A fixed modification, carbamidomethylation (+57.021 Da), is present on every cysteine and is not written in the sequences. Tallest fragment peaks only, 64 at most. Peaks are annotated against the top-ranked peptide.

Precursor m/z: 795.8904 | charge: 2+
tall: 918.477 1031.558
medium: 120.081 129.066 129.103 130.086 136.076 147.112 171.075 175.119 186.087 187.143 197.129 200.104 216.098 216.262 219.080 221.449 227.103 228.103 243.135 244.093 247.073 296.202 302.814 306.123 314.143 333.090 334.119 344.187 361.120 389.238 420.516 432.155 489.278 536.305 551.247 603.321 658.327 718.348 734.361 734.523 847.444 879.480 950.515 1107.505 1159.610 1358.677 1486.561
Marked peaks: 175.119 [y1 +R], 489.278 [y5], 603.321 [y6 +N], 734.361 [y7 +M], 847.444 [y8 +L], 918.477 [y9 +A], 1031.558 [y10 +I], 1159.610 [y11 +Q], 247.073 [b2 +DM], 361.120 [b4 +GG], 432.155 [b5 +A], 219.080 [a2], 186.087 [internal GGA]
Best hit: DMGGAQIALMNSGGIR
Probability correct: 99%
Modified residues: none
Share of listed intensity explained: 37%
Bond coverage: 10 of 15
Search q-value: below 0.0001
Source protein: Secreted 5'-nucleotidase (PMI0047, B4F2Y3)
Residues: 383-398
Protein's organism: Proteus mirabilis
Observed mass: 1589.766 Da
Residues whose order the peaks leave open: D1-M2, S12-I15

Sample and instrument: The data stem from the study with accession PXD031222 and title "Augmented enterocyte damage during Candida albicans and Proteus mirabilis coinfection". Organisms in this study: Candida albicans and Proteus mirabilis HI4320. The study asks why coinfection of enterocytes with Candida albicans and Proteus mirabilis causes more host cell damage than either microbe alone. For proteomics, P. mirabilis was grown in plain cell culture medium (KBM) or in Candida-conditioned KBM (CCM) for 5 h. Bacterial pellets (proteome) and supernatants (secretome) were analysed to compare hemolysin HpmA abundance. The sample: strain: HI4320; medium: KBM cell culture medium; treatment: none (unconditioned medium); time: 5 h. For digestion, trypsin was used. Which instrument? Q Exactive HF.